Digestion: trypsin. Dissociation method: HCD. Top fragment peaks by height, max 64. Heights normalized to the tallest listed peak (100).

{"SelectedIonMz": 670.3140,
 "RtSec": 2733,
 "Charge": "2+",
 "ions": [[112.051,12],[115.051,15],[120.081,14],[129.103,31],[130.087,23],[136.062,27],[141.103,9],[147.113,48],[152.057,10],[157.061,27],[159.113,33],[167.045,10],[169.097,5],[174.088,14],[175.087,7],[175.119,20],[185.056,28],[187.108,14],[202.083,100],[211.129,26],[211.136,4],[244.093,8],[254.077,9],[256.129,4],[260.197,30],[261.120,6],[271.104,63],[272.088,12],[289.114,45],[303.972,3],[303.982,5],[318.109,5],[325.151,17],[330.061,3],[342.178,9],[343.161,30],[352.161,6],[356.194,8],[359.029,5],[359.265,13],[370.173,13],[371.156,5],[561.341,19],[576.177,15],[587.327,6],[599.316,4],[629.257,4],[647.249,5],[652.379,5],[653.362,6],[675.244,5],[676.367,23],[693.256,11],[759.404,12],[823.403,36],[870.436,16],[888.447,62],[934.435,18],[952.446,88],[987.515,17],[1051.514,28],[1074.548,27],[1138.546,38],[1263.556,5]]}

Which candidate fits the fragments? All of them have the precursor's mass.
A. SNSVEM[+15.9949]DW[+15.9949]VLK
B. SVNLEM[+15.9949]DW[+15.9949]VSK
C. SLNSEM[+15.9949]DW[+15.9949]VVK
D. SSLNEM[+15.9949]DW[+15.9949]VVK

(A)

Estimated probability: 90%
Identified fragments:
y1: 147.113
y2: 260.197
y3: 359.265
y4: 561.341
y5: 676.367
y6: 823.403
y7: 952.446
y8: 1051.514
y9: 1138.546
b2: 202.083
b3: 289.114
y1-H2O: 129.103
y1-NH3: 130.087
y6-CH4SO: 759.404
y7-CH4SO: 888.447
y7-H2O: 934.435
y8-CH4SO: 987.515
y9-CH4SO: 1074.548
b2-NH3: 185.056
b3-H2O: 271.104
b3-NH3: 272.088
b4-H2O: 370.173
b4-NH3: 371.156
a2: 174.088
a3: 261.120
int. SV-CO: 159.113
int. SV-H2O: 169.097
int. SV: 187.108
int. DW[+15.9949]: 318.109